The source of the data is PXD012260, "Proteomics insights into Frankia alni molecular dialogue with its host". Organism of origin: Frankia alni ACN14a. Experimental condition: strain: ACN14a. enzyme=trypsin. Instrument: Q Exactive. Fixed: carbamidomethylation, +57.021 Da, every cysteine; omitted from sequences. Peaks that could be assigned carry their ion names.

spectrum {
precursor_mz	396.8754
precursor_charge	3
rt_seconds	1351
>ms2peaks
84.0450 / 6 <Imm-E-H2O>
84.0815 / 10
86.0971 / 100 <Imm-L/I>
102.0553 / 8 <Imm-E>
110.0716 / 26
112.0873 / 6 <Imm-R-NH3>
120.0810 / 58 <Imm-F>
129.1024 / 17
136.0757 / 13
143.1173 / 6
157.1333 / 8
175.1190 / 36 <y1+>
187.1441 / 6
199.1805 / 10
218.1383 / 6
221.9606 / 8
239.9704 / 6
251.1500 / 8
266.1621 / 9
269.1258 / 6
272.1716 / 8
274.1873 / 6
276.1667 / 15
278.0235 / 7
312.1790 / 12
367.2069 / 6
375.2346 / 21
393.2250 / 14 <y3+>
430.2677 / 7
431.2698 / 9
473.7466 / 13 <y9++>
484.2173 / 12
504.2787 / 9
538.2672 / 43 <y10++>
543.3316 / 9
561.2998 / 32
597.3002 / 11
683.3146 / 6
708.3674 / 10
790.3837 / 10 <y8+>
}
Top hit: IERPGAGDFAR (0.99)
Modifications: none
Elemental formula: C51H81N17O16
Theoretical neutral mass: 1187.6047 Da
Error: -0.3 ppm
Bonds covered: 5 of 10
Taxon: Frankia alni
Precursor neutral mass: 1187.604 Da
Order not fixed by the main ion series: P4-D8, F9-A10
Further peaks fit a co-eluting peptide: KHTIFGEVTR (3+), giving b2+ 266.16, y2+ 276.17, b3+ 367.21, y3+ 375.23, y4+ 504.28, y5+ 561.30, y6+ 708.37